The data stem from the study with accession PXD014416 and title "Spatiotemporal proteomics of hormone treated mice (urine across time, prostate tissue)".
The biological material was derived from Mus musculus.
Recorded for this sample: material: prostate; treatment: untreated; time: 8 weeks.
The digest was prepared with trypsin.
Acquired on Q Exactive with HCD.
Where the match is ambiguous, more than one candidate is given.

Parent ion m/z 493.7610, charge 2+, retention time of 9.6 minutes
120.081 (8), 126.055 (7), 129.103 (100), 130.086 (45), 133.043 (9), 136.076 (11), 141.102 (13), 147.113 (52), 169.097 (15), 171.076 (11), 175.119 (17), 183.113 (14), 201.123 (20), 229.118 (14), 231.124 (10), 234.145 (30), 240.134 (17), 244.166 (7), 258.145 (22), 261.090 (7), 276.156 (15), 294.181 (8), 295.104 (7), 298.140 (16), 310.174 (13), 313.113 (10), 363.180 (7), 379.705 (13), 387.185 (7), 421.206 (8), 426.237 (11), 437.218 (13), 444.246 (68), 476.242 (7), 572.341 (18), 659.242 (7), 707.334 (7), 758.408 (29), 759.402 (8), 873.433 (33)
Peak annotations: 147.113 = y1 | 276.156 = y2 | 444.246 = y4 | 572.341 = y5 | 758.408 = y7 | 379.705 = y7 2+ | 873.433 = y8 | 437.218 = y8 2+ | 229.118 = b2 | 129.103 = y1-H2O | 130.086 = y1-NH3 | 426.237 = y4-H2O | 201.123 = a2 | 258.145 = a3 | 141.102 = int PA-CO | 169.097 = int PA | 298.140 = int PAE
Best candidate: LDGEKPAEK (prob. 99%)
Precursor error: -0.6 ppm | Share of listed intensity explained: 68% | Backbone bonds with an ion: 6 of 8 | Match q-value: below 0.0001 | Order taken from the database: G3-E4, P6-A7